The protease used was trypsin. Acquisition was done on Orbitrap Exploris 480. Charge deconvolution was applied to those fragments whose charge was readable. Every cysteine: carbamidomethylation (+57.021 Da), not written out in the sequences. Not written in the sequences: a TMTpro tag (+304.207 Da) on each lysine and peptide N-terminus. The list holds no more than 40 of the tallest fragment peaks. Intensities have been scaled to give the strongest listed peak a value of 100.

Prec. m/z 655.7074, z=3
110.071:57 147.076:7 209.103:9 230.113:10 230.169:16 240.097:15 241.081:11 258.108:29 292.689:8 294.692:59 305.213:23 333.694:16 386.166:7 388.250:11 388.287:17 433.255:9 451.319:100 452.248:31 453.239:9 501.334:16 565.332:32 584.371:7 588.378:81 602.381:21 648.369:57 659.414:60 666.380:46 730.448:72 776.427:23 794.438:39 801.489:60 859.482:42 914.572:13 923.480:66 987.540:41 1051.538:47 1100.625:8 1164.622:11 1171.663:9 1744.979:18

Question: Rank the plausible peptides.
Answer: M[Oxidation]LTQEQIAAAHK
ID confidence: 0.99
Runners-up: none found

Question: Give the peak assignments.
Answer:
  451.319 y1
  588.378 y2
  730.448 y4
  923.480 b5
  659.414 y3
  801.489 y5
  294.692 y2(2+)
  648.369 b3-H2O
  110.071 immonium H
  1051.538 b6
  666.380 b3
  859.482 b5-CH4SO
  987.540 b6-CH4SO
  794.438 b4
  565.332 b2
  452.248 b1
  258.108 QE internal
  305.213 whole tag
  776.427 b4-H2O
  602.381 b3-CH4SO
  501.334 b2-CH4SO
  240.097 QE-H2O internal
  914.572 y6
  1164.622 b7
  230.113 TQ internal
  1171.663 y8
  209.103 AH internal
  1100.625 b7-CH4SO
  386.166 QEQ internal

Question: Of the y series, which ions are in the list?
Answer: y1, y2, y3, y4, y5, y6 and y8.